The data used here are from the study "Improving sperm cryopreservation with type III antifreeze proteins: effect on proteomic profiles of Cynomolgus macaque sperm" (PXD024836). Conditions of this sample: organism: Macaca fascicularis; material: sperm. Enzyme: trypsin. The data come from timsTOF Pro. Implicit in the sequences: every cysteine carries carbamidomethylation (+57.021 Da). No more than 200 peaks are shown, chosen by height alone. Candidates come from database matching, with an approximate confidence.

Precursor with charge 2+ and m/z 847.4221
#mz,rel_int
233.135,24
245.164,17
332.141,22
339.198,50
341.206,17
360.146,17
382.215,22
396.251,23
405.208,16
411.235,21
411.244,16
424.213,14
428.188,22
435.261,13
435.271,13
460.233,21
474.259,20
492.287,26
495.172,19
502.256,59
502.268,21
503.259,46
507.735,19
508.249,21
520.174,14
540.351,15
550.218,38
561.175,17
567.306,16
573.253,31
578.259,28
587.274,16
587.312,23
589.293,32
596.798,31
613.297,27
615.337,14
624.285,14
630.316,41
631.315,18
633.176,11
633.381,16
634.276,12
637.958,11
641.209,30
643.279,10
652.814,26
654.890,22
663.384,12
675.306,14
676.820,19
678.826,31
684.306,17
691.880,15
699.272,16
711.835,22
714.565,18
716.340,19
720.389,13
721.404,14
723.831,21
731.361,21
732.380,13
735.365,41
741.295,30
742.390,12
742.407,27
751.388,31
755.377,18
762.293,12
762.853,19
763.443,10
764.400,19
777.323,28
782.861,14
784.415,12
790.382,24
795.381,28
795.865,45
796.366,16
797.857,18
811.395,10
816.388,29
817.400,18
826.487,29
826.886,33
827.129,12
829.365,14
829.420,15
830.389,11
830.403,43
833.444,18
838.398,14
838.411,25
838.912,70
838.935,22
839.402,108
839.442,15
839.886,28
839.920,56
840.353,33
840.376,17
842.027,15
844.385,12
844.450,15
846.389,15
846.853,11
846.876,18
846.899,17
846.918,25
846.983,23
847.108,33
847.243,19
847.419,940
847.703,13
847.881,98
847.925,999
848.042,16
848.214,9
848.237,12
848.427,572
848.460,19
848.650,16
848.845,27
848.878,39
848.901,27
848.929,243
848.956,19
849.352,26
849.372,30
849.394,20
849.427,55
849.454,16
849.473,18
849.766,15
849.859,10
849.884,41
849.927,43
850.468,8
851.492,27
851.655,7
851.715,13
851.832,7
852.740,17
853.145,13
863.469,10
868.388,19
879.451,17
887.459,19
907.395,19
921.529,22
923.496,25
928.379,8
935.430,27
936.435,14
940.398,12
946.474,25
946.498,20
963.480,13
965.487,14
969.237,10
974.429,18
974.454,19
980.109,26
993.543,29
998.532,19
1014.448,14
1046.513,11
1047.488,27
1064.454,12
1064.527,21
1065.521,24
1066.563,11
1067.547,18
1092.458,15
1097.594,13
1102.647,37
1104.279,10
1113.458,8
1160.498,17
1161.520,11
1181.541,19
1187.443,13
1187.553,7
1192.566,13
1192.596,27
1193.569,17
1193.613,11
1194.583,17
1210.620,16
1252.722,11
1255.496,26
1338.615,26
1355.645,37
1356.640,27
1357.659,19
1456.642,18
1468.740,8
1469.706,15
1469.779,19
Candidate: PQLYQTDQGEVFLR - very weak, 35%
Neutral mass: 1692.830 Da
Fragment ions:
339.20 → b3+
435.27 → y3+
502.27 → b4+
596.80 → y10++
613.30 → b5-NH3+
630.32 → b5+
631.32 → b5+ 13C
663.38 → y5+
720.39 → y6+
731.36 → b6+
790.38 → y13-NH3++
829.37 → b7-NH3+
838.41 → p-H2O++
838.91 → p-NH3++
847.42 → p++
847.93 → p++ 13C
946.47 → y8-NH3+
963.48 → y8+
974.45 → b8+
1014.45 → b9-NH3+
1046.51 → y9-H2O+
1047.49 → y9-NH3+
1064.53 → y9+
1065.52 → y9+ 13C
1160.50 → b10+
1192.60 → y10+
1338.62 → y11-NH3+
1355.65 → y11+
1356.64 → y11+ 13C
1468.74 → y12+